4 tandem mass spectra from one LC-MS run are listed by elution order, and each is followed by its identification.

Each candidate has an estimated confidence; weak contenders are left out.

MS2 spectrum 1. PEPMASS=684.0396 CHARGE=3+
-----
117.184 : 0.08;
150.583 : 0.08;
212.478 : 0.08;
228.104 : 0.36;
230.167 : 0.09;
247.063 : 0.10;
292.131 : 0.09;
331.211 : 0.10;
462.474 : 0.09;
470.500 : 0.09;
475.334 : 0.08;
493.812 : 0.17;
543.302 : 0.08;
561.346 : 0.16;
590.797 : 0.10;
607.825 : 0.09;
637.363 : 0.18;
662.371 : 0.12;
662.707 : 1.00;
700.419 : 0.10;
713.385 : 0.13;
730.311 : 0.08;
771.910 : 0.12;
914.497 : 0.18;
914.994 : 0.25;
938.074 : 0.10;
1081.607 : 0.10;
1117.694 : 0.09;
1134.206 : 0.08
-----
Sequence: (tmt)-TIAM(ox)DGTEGLVRGQK(tmt)
Estimated probability: 90%
Other possibilities: none found
Backbone bonds with an ion: 5 of 14
Explained peaks:
-----
117.184 : 0.08 (unassigned);
150.583 : 0.08 (unassigned);
212.478 : 0.08 (unassigned);
228.104 : 0.36 (unassigned);
230.167 : 0.09 (cleaved tag);
247.063 : 0.10 (unassigned);
292.131 : 0.09 (unassigned);
331.211 : 0.10 (b1);
462.474 : 0.09 (unassigned);
470.500 : 0.09 (unassigned);
475.334 : 0.08 (unassigned);
493.812 : 0.17 (y7^2);
543.302 : 0.08 (unassigned);
561.346 : 0.16 (y3);
590.797 : 0.10 (unassigned);
607.825 : 0.09 (unassigned);
637.363 : 0.18 (y10^2);
662.371 : 0.12 (b4);
662.707 : 1.00 (prec-CH4SO^3);
700.419 : 0.10 (y4-NH3);
713.385 : 0.13 (unassigned);
730.311 : 0.08 (unassigned);
771.910 : 0.12 (unassigned);
914.497 : 0.18 (unassigned);
914.994 : 0.25 (unassigned);
938.074 : 0.10 (unassigned);
1081.607 : 0.10 (unassigned);
1117.694 : 0.09 (unassigned);
1134.206 : 0.08 (unassigned)
-----

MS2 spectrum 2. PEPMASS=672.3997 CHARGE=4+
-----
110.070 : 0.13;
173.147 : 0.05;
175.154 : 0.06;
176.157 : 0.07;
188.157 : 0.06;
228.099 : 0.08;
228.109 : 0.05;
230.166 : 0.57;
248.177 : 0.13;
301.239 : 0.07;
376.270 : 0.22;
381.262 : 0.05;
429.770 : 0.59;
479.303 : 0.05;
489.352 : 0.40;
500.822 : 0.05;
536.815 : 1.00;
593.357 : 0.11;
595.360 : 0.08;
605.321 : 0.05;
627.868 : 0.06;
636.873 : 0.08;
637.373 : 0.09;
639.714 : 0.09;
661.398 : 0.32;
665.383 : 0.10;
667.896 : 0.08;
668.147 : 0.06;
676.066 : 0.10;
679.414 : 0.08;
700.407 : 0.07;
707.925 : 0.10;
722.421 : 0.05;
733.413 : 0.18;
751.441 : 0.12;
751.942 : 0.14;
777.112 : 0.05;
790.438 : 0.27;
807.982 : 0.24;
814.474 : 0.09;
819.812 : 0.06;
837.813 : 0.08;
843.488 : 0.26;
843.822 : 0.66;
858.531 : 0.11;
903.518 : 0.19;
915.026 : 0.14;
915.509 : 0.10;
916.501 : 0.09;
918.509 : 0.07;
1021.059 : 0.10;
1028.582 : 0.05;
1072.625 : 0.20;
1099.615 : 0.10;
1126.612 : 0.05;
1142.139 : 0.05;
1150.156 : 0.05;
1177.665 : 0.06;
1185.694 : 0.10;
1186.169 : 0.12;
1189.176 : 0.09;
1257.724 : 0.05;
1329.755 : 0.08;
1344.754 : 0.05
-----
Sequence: (tmt)-VK(tmt)GDVDISGPK(tmt)LEGDIK(tmt)
Estimated probability: 99%
Other possibilities: none found
Backbone bonds with an ion: 11 of 16
Explained peaks:
-----
110.070 : 0.13 (unassigned);
173.147 : 0.05 (unassigned);
175.154 : 0.06 (unassigned);
176.157 : 0.07 (unassigned);
188.157 : 0.06 (unassigned);
228.099 : 0.08 (unassigned);
228.109 : 0.05 (unassigned);
230.166 : 0.57 (cleaved tag);
248.177 : 0.13 (unassigned);
301.239 : 0.07 (a1);
376.270 : 0.22 (y1);
381.262 : 0.05 (unassigned);
429.770 : 0.59 (b4^2);
479.303 : 0.05 (b5^2);
489.352 : 0.40 (y2);
500.822 : 0.05 (unassigned);
536.815 : 1.00 (b6^2);
593.357 : 0.11 (b7^2);
595.360 : 0.08 (b11^3);
605.321 : 0.05 (unassigned);
627.868 : 0.06 (b8-H2O^2);
636.873 : 0.08 (b8^2);
637.373 : 0.09 (b8^2+i);
639.714 : 0.09 (unassigned);
661.398 : 0.32 (y4);
665.383 : 0.10 (b9^2);
667.896 : 0.08 (prec-H2O^4);
668.147 : 0.06 (prec-NH3^4);
676.066 : 0.10 (b13^3);
679.414 : 0.08 (y8^2);
700.407 : 0.07 (unassigned);
707.925 : 0.10 (y9^2);
722.421 : 0.05 (unassigned);
733.413 : 0.18 (b15^3);
751.441 : 0.12 (y10^2);
751.942 : 0.14 (y10^2+i);
777.112 : 0.05 (unassigned);
790.438 : 0.27 (y5);
807.982 : 0.24 (y11^2);
814.474 : 0.09 (unassigned);
819.812 : 0.06 (unassigned);
837.813 : 0.08 (unassigned);
843.488 : 0.26 (unassigned);
843.822 : 0.66 (unassigned);
858.531 : 0.11 (b4);
903.518 : 0.19 (y6);
915.026 : 0.14 (y13^2);
915.509 : 0.10 (unassigned);
916.501 : 0.09 (unassigned);
918.509 : 0.07 (unassigned);
1021.059 : 0.10 (unassigned);
1028.582 : 0.05 (unassigned);
1072.625 : 0.20 (b6);
1099.615 : 0.10 (b15^2);
1126.612 : 0.05 (unassigned);
1142.139 : 0.05 (unassigned);
1150.156 : 0.05 (unassigned);
1177.665 : 0.06 (unassigned);
1185.694 : 0.10 (unassigned);
1186.169 : 0.12 (unassigned);
1189.176 : 0.09 (unassigned);
1257.724 : 0.05 (unassigned);
1329.755 : 0.08 (b9);
1344.754 : 0.05 (unassigned)
-----

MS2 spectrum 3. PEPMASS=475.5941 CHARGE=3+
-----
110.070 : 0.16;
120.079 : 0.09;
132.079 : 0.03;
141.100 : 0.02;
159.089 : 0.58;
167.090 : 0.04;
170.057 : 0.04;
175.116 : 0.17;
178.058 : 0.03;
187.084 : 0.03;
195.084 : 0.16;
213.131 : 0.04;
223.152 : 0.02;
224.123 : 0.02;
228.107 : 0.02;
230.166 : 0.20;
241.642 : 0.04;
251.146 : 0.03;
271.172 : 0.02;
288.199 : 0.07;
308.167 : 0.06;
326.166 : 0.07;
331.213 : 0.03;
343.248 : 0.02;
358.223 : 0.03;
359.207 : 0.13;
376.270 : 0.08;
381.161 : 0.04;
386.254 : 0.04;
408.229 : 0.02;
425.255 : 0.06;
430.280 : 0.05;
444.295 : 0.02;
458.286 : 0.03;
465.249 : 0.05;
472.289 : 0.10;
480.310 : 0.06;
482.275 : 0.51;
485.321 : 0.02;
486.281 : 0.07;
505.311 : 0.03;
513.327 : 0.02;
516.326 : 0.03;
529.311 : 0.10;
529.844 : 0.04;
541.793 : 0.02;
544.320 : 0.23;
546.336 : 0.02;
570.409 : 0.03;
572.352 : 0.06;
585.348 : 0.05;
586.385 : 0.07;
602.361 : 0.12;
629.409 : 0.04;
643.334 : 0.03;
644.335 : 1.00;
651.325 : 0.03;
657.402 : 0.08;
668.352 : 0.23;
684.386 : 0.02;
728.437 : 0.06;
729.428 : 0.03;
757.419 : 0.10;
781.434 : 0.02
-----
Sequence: (tmt)-EIGDLWGHLR
Estimated probability: 99%
Other possibilities: none found
Backbone bonds with an ion: 9 of 9
Explained peaks:
-----
110.070 : 0.16 (immonium H);
120.079 : 0.09 (unassigned);
132.079 : 0.03 (unassigned);
141.100 : 0.02 (unassigned);
159.089 : 0.58 (immonium W);
167.090 : 0.04 (int(GH-CO));
170.057 : 0.04 (unassigned);
175.116 : 0.17 (y1);
178.058 : 0.03 (unassigned);
187.084 : 0.03 (unassigned);
195.084 : 0.16 (int(GH));
213.131 : 0.04 (y3^2);
223.152 : 0.02 (int(HL-CO));
224.123 : 0.02 (unassigned);
228.107 : 0.02 (unassigned);
230.166 : 0.20 (cleaved tag);
241.642 : 0.04 (y4^2);
251.146 : 0.03 (int(HL));
271.172 : 0.02 (y2-NH3);
288.199 : 0.07 (y2);
308.167 : 0.06 (int(GHL));
326.166 : 0.07 (y5-NH3^2);
331.213 : 0.03 (a1);
343.248 : 0.02 (unassigned);
358.223 : 0.03 (unassigned);
359.207 : 0.13 (b1);
376.270 : 0.08 (unassigned);
381.161 : 0.04 (int(WGH));
386.254 : 0.04 (unassigned);
408.229 : 0.02 (y3-NH3);
425.255 : 0.06 (y3);
430.280 : 0.05 (unassigned);
444.295 : 0.02 (a2);
458.286 : 0.03 (unassigned);
465.249 : 0.05 (y4-NH3);
472.289 : 0.10 (b2);
480.310 : 0.06 (unassigned);
482.275 : 0.51 (y4);
485.321 : 0.02 (unassigned);
486.281 : 0.07 (unassigned);
505.311 : 0.03 (unassigned);
513.327 : 0.02 (unassigned);
516.326 : 0.03 (unassigned);
529.311 : 0.10 (b3);
529.844 : 0.04 (unassigned);
541.793 : 0.02 (unassigned);
544.320 : 0.23 (unassigned);
546.336 : 0.02 (unassigned);
570.409 : 0.03 (unassigned);
572.352 : 0.06 (unassigned);
585.348 : 0.05 (unassigned);
586.385 : 0.07 (unassigned);
602.361 : 0.12 (unassigned);
629.409 : 0.04 (unassigned);
643.334 : 0.03 (unassigned);
644.335 : 1.00 (b4);
651.325 : 0.03 (y5-NH3);
657.402 : 0.08 (unassigned);
668.352 : 0.23 (y5);
684.386 : 0.02 (unassigned);
728.437 : 0.06 (unassigned);
729.428 : 0.03 (a5);
757.419 : 0.10 (b5);
781.434 : 0.02 (y6)
-----
Probably mixed in: (tmt)-LSNLALVK(tmt)PEK(tmt), charge 4, m/z 475.56; its peaks: y1 376.27, b2 430.28, y2 505.31, b3 544.32, y3 602.36, b4 657.40, b5 728.44

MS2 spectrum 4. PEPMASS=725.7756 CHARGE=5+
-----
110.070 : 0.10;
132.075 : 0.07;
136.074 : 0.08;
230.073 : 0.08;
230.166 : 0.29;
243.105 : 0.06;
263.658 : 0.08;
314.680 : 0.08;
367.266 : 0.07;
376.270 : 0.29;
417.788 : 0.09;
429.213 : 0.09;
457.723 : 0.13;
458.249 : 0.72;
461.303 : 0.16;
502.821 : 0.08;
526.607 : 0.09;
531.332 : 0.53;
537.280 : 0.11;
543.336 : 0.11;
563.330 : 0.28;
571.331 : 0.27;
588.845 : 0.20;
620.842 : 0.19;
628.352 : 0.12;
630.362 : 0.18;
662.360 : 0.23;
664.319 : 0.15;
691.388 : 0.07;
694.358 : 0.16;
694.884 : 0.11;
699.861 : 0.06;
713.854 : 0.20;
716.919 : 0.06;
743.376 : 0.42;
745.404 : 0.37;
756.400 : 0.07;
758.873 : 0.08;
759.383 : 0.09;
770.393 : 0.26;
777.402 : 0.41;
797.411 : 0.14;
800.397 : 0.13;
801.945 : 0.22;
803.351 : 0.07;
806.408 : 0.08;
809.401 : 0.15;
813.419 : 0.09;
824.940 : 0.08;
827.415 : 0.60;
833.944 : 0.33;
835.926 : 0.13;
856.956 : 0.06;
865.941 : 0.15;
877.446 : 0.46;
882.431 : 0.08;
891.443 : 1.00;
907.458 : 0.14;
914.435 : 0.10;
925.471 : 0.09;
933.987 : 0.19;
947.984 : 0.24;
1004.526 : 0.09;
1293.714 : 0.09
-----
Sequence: (tmt)-GGNIGDGGGAADRVINQILTEM(ox)DGM(ox)STK(tmt)K(tmt)
Estimated probability: 99%
Other possibilities: none found
Backbone bonds with an ion: 21 of 28
Explained peaks:
-----
110.070 : 0.10 (unassigned);
132.075 : 0.07 (unassigned);
136.074 : 0.08 (unassigned);
230.073 : 0.08 (int(GDG));
230.166 : 0.29 (cleaved tag);
243.105 : 0.06 (int(NQ));
263.658 : 0.08 (unassigned);
314.680 : 0.08 (unassigned);
367.266 : 0.07 (y2^2);
376.270 : 0.29 (y1);
417.788 : 0.09 (y3^2);
429.213 : 0.09 (unassigned);
457.723 : 0.13 (unassigned);
458.249 : 0.72 (b3);
461.303 : 0.16 (y4^2);
502.821 : 0.08 (unassigned);
526.607 : 0.09 (unassigned);
531.332 : 0.53 (y6-CH4SO^2);
537.280 : 0.11 (unassigned);
543.336 : 0.11 (a4);
563.330 : 0.28 (y6^2);
571.331 : 0.27 (b4);
588.845 : 0.20 (y7-CH4SO^2);
620.842 : 0.19 (y7^2);
628.352 : 0.12 (b5);
630.362 : 0.18 (unassigned);
662.360 : 0.23 (y8-CH4SO^2);
664.319 : 0.15 (b13^2);
691.388 : 0.07 (unassigned);
694.358 : 0.16 (y8^2);
694.884 : 0.11 (unassigned);
699.861 : 0.06 (unassigned);
713.854 : 0.20 (b14^2);
716.919 : 0.06 (unassigned);
743.376 : 0.42 (b6);
745.404 : 0.37 (unassigned);
756.400 : 0.07 (unassigned);
758.873 : 0.08 (y9^2);
759.383 : 0.09 (unassigned);
770.393 : 0.26 (b15^2);
777.402 : 0.41 (y10-CH4SO^2);
797.411 : 0.14 (unassigned);
800.397 : 0.13 (b7);
801.945 : 0.22 (unassigned);
803.351 : 0.07 (unassigned);
806.408 : 0.08 (unassigned);
809.401 : 0.15 (y10^2);
813.419 : 0.09 (unassigned);
824.940 : 0.08 (unassigned);
827.415 : 0.60 (b16^2);
833.944 : 0.33 (y11-CH4SO^2);
835.926 : 0.13 (unassigned);
856.956 : 0.06 (unassigned);
865.941 : 0.15 (y11^2);
877.446 : 0.46 (unassigned);
882.431 : 0.08 (b17-H2O^2);
891.443 : 1.00 (b17^2);
907.458 : 0.14 (unassigned);
914.435 : 0.10 (b9);
925.471 : 0.09 (unassigned);
933.987 : 0.19 (unassigned);
947.984 : 0.24 (b18^2);
1004.526 : 0.09 (b19^2);
1293.714 : 0.09 (unassigned)
-----

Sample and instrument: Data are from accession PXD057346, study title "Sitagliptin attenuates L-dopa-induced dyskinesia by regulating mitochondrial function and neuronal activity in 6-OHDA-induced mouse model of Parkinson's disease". The sample was taken from Mus musculus. Recorded for this sample: run type: fraction series; material: striatum; mixed conditions: vehicle + L-dopa and sitagliptin + L-dopa; fraction: fraction 05. The protease used was trypsin. Run on Orbitrap Exploris 240, fragmented with HCD.